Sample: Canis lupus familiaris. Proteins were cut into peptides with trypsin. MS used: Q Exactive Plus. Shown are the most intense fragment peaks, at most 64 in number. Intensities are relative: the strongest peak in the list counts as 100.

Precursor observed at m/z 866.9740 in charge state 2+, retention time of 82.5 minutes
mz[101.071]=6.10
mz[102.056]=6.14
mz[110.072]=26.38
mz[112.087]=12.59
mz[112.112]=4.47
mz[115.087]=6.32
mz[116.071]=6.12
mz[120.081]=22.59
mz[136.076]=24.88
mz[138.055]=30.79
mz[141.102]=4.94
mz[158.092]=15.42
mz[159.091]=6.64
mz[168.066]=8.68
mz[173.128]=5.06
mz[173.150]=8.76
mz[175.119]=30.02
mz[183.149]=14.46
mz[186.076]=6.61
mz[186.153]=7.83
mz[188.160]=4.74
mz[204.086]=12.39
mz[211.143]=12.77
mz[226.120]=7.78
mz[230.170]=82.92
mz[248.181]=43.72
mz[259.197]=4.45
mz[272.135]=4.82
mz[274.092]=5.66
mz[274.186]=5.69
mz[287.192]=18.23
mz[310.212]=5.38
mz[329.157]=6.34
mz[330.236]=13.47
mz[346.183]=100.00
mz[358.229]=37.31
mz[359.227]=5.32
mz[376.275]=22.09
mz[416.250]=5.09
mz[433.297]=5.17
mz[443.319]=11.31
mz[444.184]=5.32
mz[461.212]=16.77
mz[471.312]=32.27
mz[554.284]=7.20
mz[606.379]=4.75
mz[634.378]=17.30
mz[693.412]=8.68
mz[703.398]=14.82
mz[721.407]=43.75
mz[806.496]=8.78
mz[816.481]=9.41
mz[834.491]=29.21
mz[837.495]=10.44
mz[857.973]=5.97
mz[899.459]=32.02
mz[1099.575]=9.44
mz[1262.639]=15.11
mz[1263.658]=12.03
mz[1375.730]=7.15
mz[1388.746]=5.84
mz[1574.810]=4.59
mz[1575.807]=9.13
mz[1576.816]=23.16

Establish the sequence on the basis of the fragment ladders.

Precursor m/z 866.9740, charge 2+, neutral mass 1731.933 Da.

Here is the y series, read from the C-terminus and starting from water plus a proton (19.018):
y1 175.119: +156.101 = R
y? 346.183: +171.064 = perhaps G + N (order unknown)
y? 461.212: +115.029 = D
y? 899.459: +438.247 = a gap that this step does not resolve
y? 1099.575: +200.116 = perhaps L/I + S, or T + V (order unknown)
y? 1262.639: +163.064 = Y
y? 1375.730: +113.091 = L/I
Delta mass, final y ion to intact peptide (MH+): 357.21 = perhaps Q, or A + G, after taking off the terminal +229.16 (order unknown)

b ladder (N-terminus first), start = proton (1.007):
b1 287.192: +286.185 = G with the terminal +229.16
b2 358.229: +71.037 = A
b3 471.312: +113.083 = L/I
b4 634.378: +163.066 = Y
b5 721.407: +87.029 = S
b6 834.491: +113.084 = L/I

From these steps alone: (+229.16)-GALYSL[438.247]D[171.064]R. Any L could be I.

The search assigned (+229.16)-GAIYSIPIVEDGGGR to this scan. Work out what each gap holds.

Gap 438.247 -> PIVE (438.248)
Gap 171.064 -> GGG (171.064)
Peptide mass: 1731.936 Da (calculated).

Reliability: 99%
What each peak is: 175.119 is y1 +R, 346.183 is y4 +GGG, 461.212 is y5 +D, 899.459 is y9, 1099.575 is y11 +SI, 1262.639 is y12 +Y, 1375.730 is y13 +I, 287.192 is b1 +(+229.16)-G, 358.229 is b2 +A, 471.312 is b3 +I, 634.378 is b4 +Y, 721.407 is b5 +S, 834.491 is b6 +I, 158.092 is y1-NH3, 272.135 is y3-NH3, 329.157 is y4-NH3, 444.184 is y5-NH3, 703.398 is b5-H2O, 816.481 is b6-H2O, 259.197 is a1, 330.236 is a2, 443.319 is a3, 606.379 is a4, 693.412 is a5, 806.496 is a6, 857.973 is precursor-H2O++, 183.149 is internal-IP-CO, 211.143 is internal-IP, 310.212 is internal-PIV, 554.284 is internal-PIVED, 102.056 is imm. E, 112.087 is imm. R-NH3, 136.076 is imm. Y, 230.170 is tag ion